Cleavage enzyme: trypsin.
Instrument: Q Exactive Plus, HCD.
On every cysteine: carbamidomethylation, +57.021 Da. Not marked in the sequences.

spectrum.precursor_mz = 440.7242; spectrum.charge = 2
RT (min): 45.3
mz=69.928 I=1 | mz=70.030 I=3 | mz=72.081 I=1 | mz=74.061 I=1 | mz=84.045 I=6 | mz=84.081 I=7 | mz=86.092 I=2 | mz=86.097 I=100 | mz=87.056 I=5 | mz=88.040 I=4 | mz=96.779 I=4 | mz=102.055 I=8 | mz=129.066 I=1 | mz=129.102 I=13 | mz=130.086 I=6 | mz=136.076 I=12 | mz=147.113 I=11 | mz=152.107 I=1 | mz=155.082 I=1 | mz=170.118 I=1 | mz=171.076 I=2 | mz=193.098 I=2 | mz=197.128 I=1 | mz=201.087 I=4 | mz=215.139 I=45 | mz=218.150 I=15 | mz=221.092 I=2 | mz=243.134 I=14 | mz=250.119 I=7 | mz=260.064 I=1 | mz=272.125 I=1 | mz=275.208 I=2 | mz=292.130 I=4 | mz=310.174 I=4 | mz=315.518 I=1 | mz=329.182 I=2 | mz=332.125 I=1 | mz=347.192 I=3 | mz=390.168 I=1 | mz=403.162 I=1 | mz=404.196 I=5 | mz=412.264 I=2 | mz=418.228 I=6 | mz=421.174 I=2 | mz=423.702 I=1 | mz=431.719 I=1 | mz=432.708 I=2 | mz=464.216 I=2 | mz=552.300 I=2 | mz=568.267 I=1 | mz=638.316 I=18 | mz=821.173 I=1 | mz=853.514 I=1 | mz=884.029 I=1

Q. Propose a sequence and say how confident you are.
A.
#1 LEGYAEAK | secure, 99%

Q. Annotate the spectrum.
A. 147.113 = y1, 218.150 = y2, 347.192 = y3, 418.228 = y4, 638.316 = y6, 243.134 = b2, 129.102 = y1-18, 130.086 = y1-17, 329.182 = y3-18, 215.139 = a2, 431.719 = p-18^2, 193.098 = internal GY-28, 201.087 = internal AE, 221.092 = internal GY, 272.125 = internal AEA, 292.130 = internal GYA, 421.174 = internal EGYA, 84.045 = E-18 immonium, 84.081 = K-17 immonium, 86.097 = L/I immonium, 102.055 = E immonium, 136.076 = Y immonium

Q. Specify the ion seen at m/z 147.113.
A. The peak at m/z 147.113 is the ion y1, which here means the last residue (K), charge 1+.

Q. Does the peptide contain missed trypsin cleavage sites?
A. Count: 0.

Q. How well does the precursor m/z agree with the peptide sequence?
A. Theoretical m/z 440.7242; mass error +0.1 ppm.